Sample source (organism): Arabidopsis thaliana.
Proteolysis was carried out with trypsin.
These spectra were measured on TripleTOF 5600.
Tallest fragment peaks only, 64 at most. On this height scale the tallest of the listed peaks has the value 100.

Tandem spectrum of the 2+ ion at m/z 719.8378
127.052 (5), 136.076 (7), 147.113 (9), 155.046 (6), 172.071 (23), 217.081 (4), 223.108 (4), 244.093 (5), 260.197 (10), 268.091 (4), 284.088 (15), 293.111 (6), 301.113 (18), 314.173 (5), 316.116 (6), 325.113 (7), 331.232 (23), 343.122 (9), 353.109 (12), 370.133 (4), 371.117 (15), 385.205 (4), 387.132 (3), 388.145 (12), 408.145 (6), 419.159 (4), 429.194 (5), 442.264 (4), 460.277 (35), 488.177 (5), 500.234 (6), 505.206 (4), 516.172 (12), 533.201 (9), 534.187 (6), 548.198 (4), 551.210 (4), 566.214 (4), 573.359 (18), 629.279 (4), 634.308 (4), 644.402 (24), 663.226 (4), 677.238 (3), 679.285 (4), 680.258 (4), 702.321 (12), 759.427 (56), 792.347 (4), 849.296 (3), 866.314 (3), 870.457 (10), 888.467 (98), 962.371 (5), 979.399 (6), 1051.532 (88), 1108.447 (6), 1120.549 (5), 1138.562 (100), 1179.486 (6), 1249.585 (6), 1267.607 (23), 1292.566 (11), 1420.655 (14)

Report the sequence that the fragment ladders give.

The precursor at m/z 719.8378, charge 2+, has a neutral mass of 1437.661 Da.

For the y series, read from the C-terminus and start from water plus a proton (19.018):
y1 147.113: +128.095 = K
y2 260.197: +113.084 = L/I
y3 331.232: +71.035 = A
y4 460.277: +129.045 = E
y5 573.359: +113.082 = L/I
y6 644.402: +71.043 = A
y7 759.427: +115.025 = D
y8 888.467: +129.040 = E
y9 1051.532: +163.065 = Y
y10 1138.562: +87.030 = S
y11 1267.607: +129.045 = E
Remainder from the last y ion to MH+: 171.06 = perhaps G + N (order unknown)

From the N-terminus, the b series, with one proton (1.007) as its origin:
b2 172.071: +171.064 = perhaps G + N (order unknown)
b3 301.113: +129.042 = E
b4 388.145: +87.032 = S
b5 551.210: +163.065 = Y
b6 680.258: +129.048 = E
b8 866.314: +186.056 = perhaps A + D, or E + G (order unknown)
b9 979.399: +113.085 = L/I
b10 1108.447: +129.048 = E
b11 1179.486: +71.039 = A
b12 1292.566: +113.080 = L/I
Last b ion to MH+ minus water: 128.09 = K

Together the steps give (171.064 Da)ESYEDALEALK, with each open stretch written as its mass. I and L are not distinguished.

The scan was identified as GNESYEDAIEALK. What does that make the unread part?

The gap of 171.064 is GN, calculated 171.064.
Total: 1437.662 Da calculated, 1437.661 Da from the precursor.

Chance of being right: 0.99
Peak labels: imm Y 136.076, y1 147.113, b2-NH3 155.046, b2 172.071, internal ES 217.081, internal NE 244.093, y2 260.197, b3-NH3 284.088, internal YE 293.111, b3 301.113, internal AIE 314.173, internal EDA 316.116, y3 331.232, b4-H2O 370.133, b4-NH3 371.117, internal AIEA 385.205, b4 388.145, y4-H2O 442.264, y4 460.277, b5-H2O 533.201, b5-NH3 534.187, b5 551.210, y5 573.359, y11++ 634.308, y6 644.402, b6-NH3 663.226, b6 680.258, y7 759.427, b8-NH3 849.296, b8 866.314, y8-H2O 870.457, y8 888.467, b9-NH3 962.371, b9 979.399, y9 1051.532, b10 1108.447, y10-H2O 1120.549, y10 1138.562, b11 1179.486, y11-H2O 1249.585, y11 1267.607, b12 1292.566